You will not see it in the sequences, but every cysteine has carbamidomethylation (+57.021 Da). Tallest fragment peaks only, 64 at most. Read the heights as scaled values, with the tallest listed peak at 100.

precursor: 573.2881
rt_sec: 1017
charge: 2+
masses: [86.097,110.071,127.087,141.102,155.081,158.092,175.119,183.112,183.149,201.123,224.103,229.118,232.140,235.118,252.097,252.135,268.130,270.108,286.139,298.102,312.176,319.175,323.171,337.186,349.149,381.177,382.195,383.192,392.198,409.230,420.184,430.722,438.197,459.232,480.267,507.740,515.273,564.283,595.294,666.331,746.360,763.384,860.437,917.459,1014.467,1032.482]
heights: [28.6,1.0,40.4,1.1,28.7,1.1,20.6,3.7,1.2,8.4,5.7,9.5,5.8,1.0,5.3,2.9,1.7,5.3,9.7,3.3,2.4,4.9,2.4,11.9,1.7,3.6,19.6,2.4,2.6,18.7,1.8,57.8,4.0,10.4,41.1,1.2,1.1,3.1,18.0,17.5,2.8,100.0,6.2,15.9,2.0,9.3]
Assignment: LDGPPADAPHR (secure, 99%)
Mods: none; Formula: C49H76N16O16; Monoisotopic mass: 1144.5625 Da; Share of listed intensity explained: 90%; Backbone bonds with an ion: 10 of 10; Protein: Pyridoxamine 5'-phosphate oxidase N-terminal domain-containing protein (FRAAL1619, Q0RQA2); Neutral mass: 1144.562 Da; Order not fixed by the main ion series: none
Peak labels: 763.384 y7, 430.722 y8^2, 480.267 y4, 127.087 internal GP-CO, 155.081 internal GP, 86.097 immonium L/I, 175.119 y1, 382.195 y7^2, 409.230 y3, 595.294 y5, 666.331 y6, 917.459 y9, 459.232 y9^2, 286.139 b3, 229.118 b2, 1032.482 y10, 201.123 a2, 860.437 y8, 270.108 internal DGP, 381.177 internal PPAD, 564.283 parent-H2O^2, 252.135 internal GPP, 746.360 y7-NH3, 383.192 b4, 312.176 y2, 323.171 internal GPPA, 1014.467 y10-H2O, 268.130 b3-H2O, 507.740 y10-H2O^2, 158.092 y1-NH3, 235.118 internal PH, 110.071 immonium H

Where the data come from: The material is from Frankia alni ACN14a. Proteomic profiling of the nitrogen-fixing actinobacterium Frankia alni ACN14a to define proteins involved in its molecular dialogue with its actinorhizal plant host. The digesting enzyme was trypsin. Acquisition was done on Q Exactive.